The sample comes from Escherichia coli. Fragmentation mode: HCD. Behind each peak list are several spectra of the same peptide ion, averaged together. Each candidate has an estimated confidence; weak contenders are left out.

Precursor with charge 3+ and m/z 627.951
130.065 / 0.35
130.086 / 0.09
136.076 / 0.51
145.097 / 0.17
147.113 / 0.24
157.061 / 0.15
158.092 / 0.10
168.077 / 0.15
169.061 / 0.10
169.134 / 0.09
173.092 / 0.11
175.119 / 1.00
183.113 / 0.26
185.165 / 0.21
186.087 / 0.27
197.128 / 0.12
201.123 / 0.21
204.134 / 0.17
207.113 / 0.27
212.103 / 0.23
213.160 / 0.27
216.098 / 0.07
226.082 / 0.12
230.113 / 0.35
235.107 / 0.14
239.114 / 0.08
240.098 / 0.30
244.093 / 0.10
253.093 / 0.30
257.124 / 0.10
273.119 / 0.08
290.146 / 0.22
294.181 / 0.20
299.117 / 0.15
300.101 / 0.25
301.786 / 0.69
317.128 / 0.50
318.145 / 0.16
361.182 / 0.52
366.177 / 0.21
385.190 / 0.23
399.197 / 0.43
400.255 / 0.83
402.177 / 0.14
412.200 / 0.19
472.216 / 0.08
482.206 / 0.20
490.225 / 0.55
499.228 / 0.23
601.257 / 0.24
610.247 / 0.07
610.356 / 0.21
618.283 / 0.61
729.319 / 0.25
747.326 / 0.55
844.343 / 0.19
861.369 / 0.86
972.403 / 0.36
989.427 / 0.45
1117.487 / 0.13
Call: QGMISFTQQNEQEADR
ID confidence: 99%
Other possibilities: none
Modified residues: none
Molecular formula: C76H120N24O30S
Matched intensity: 60%
Backbone bonds with an ion: 11 of 15
Protein: Beta-barrel assembly-enhancing protease (bepA, P66948)
Residues the ladder does not order: Q1-G2, I4-T7
Fragment assignments:
130.065 / 0.35 (none)
130.086 / 0.09 (none)
136.076 / 0.51 (none)
145.097 / 0.17 (none)
147.113 / 0.24 (none)
157.061 / 0.15 (none)
158.092 / 0.10 (a2)
168.077 / 0.15 (b2-H2O)
169.061 / 0.10 (b2-NH3)
169.134 / 0.09 (none)
173.092 / 0.11 (none)
175.119 / 1.00 (y1)
183.113 / 0.26 (internal-IS-H2O)
185.165 / 0.21 (none)
186.087 / 0.27 (b2)
197.128 / 0.12 (none)
201.123 / 0.21 (internal-IS)
204.134 / 0.17 (none)
207.113 / 0.27 (internal-SF-CO)
212.103 / 0.23 (internal-TQ-H2O)
213.160 / 0.27 (none)
216.098 / 0.07 (internal-NE-CO)
226.082 / 0.12 (internal-NE-H2O)
230.113 / 0.35 (internal-TQ)
235.107 / 0.14 (internal-SF)
239.114 / 0.08 (none)
240.098 / 0.30 (none)
244.093 / 0.10 (internal-NE)
253.093 / 0.30 (none)
257.124 / 0.10 (internal-QQ)
273.119 / 0.08 (y2-NH3)
290.146 / 0.22 (y2)
294.181 / 0.20 (none)
299.117 / 0.15 (b3-H2O)
300.101 / 0.25 (b3-NH3)
301.786 / 0.69 (none)
317.128 / 0.50 (b3)
318.145 / 0.16 (none)
361.182 / 0.52 (y3)
366.177 / 0.21 (none)
385.190 / 0.23 (none)
399.197 / 0.43 (none)
400.255 / 0.83 (none)
402.177 / 0.14 (none)
412.200 / 0.19 (b4-H2O)
472.216 / 0.08 (y4-H2O)
482.206 / 0.20 (none)
490.225 / 0.55 (y4)
499.228 / 0.23 (b5-H2O)
601.257 / 0.24 (y5-NH3)
610.247 / 0.07 (none)
610.356 / 0.21 (none)
618.283 / 0.61 (y5)
729.319 / 0.25 (y6-H2O)
747.326 / 0.55 (y6)
844.343 / 0.19 (y7-NH3)
861.369 / 0.86 (y7)
972.403 / 0.36 (y8-NH3)
989.427 / 0.45 (y8)
1117.487 / 0.13 (y9)